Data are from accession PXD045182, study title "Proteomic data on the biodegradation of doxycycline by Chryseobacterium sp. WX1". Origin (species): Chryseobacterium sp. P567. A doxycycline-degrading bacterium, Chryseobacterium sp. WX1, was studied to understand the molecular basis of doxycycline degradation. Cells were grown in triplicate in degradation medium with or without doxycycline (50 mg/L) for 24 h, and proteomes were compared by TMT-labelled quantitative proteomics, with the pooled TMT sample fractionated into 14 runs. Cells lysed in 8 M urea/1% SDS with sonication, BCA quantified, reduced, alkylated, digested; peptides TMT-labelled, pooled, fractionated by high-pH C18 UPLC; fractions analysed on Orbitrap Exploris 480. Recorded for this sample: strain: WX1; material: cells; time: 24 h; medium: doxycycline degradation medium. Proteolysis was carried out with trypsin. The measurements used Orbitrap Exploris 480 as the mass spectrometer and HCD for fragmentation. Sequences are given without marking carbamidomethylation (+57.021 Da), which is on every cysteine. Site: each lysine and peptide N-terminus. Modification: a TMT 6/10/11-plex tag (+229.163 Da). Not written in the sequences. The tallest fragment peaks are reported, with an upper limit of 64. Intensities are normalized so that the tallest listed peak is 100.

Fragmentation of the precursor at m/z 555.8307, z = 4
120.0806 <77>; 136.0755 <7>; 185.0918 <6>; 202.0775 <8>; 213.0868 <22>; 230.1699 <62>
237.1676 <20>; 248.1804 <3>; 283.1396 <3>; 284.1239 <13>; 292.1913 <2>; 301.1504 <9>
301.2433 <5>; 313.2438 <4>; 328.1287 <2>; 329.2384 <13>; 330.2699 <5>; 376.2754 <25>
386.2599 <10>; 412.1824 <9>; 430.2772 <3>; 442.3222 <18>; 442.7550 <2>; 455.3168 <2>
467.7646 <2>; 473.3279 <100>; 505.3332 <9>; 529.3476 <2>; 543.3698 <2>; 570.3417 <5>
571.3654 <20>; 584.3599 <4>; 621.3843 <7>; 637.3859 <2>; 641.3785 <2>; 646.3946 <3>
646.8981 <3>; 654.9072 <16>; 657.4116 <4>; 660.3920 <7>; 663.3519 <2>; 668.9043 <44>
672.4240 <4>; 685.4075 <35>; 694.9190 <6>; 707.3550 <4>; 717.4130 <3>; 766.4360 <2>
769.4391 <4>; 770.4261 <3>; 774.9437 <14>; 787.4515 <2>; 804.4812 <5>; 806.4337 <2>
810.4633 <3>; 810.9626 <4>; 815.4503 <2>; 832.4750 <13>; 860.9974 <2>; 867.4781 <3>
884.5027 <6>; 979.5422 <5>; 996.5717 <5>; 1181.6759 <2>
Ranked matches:
* VLENFFKPDAQPK	99%
PTMs: only the fixed ones; Chemical formula: C96[13C]12H169N20[15N]3O26; Calculated mass: 2219.2923 Da; Explained intensity: 85%; Cleavages seen: 12 of 12; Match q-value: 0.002; Protein: 2-succinyl-5-enolpyruvyl-6-hydroxy-3-cyclohexene-1-carboxylate synthase (menD, A0AAD0YXY2); Observed mass: 2219.294 Da
Fragment matches:
ion	m/z
y2	473.3279
F immonium	120.0806
cleaved tag	230.1699
b7²⁺	668.9043
b4	685.4075
y1	376.2754
int(PD)	213.0868
y2²⁺	237.1676
b3	571.3654
b2	442.3222
b9²⁺	774.9437
int(PDA)	284.1239
b1	329.2384
b5	832.4750
int(PDAQ)	412.1824
int(FK)	505.3332
y7²⁺	621.3843
b7-NH3²⁺	660.3920
y8²⁺	694.9190
y6	884.5027
int(PD-CO)	185.0918
int(KPD)	570.3417
a1	301.2433
a5	804.4812
b6	979.5422
b10²⁺+i	810.9626
y5-H2O	769.4391
y4	672.4240
y3-NH3	584.3599
a4	657.4116
int(FKPD)	717.4130
y5-NH3	770.4261
y6-NH3	867.4781
b10²⁺	810.4633
y2-H2O	455.3168
b5-NH3	815.4503
b9-NH3²⁺	766.4360
y5	787.4515
y6²⁺	442.7550
a3	543.3698
int(KPDA)	641.3785